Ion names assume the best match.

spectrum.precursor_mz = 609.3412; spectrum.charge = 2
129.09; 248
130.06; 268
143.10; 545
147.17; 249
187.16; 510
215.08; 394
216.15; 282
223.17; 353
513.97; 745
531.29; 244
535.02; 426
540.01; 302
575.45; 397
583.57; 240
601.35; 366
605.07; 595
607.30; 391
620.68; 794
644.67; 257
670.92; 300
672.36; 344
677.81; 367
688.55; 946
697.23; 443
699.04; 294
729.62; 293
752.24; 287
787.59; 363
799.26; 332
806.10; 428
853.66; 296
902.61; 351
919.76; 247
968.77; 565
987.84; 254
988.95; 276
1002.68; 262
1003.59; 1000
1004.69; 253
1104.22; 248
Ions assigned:
y_1 147.17
a_2 187.16
y_5 575.45
y_6 688.55
y_7 787.59
y_8 902.61
y_9 1003.59
y_9+i 1004.69
Peptide call: LTTDVLNSLNK - 0.99
Modifications: none | Formula: C52H92N14O19 | Theoretical neutral mass: 1216.6663 Da | Error: +1.3 ppm | Observed mass: 1216.668 Da

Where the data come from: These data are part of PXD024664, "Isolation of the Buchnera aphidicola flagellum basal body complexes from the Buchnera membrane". Species: Buchnera aphidicola str. APS (Acyrthosiphon pisum). Buchnera cells isolated from pea aphids, lysed (lysozyme, EDTA, Triton, DNase), pH 10, 5000g spins, 30,000g pellet in TET buffer; SDS-PAGE bands excised; C18 nanoLC-MS/MS on Orbitrap Fusion, HCD; SEQUEST/Proteome Discoverer. The sample: strain: APS (symbiont of Acyrthosiphon pisum); material: Buchnera cells isolated from pea aphids; host: Acyrthosiphon pisum line LSR1, 4th instar. The sample was digested using trypsin. Which instrument? Orbitrap Fusion. Fragment m/z values are accurate only to about 0.5.